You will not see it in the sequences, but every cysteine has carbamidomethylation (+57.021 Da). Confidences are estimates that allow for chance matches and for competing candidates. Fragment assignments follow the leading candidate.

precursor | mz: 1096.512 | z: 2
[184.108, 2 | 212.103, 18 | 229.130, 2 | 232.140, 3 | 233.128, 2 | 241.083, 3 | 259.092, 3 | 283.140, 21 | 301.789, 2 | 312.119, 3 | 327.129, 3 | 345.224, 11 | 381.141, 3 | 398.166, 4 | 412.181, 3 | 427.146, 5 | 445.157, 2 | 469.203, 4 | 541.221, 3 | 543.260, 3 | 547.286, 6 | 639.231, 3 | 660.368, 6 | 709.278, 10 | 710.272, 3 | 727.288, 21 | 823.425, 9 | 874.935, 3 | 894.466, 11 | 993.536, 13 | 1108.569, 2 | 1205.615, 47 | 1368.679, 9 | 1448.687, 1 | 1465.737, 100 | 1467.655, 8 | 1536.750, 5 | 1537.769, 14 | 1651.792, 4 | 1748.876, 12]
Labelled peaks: 184.108 is int(PN-CO), 212.103 is int(PN), 232.140 is y2, 241.083 is b2-H2O, 259.092 is b2, 283.140 is int(PNA), 312.119 is b3-H2O, 327.129 is int(DPN), 345.224 is y3, 398.166 is int(ADPN), 427.146 is b4-H2O, 445.157 is b4, 543.260 is int(PNAPY), 547.286 is y5, 639.231 is b6-NH3, 660.368 is y6, 709.278 is b7-H2O, 727.288 is b7, 823.425 is y7, 894.466 is y8, 993.536 is y9, 1108.569 is y10, 1205.615 is y11, 1368.679 is y12, 1465.737 is y13
ID: EEADPNAPYPDVAYLSDLGR - 99%
PTMs: none
Molecular formula: C96H142N24O35
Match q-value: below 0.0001
Source protein: Glutamine synthetase (SMACR_05987, A0A8S8ZW67)
Position in protein: 271-290
Protein's organism: Sordaria macrospora
Neutral mass: 2191.009 Da

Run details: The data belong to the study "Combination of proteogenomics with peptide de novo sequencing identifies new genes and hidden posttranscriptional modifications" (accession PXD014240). Sampled organism(s): Sordaria macrospora. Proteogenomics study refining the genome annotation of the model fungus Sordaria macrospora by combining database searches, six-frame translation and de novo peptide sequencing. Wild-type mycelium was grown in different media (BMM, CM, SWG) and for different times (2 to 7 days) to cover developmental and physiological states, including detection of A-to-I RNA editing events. Experimental condition: strain: R19027 (wild type); genotype: wild type; genome: PRJNA391581; material: mycelium; time: 7 days; medium: BMM liquid medium; method: trypsin digestion, pH 8. Digestion of the proteins employed trypsin.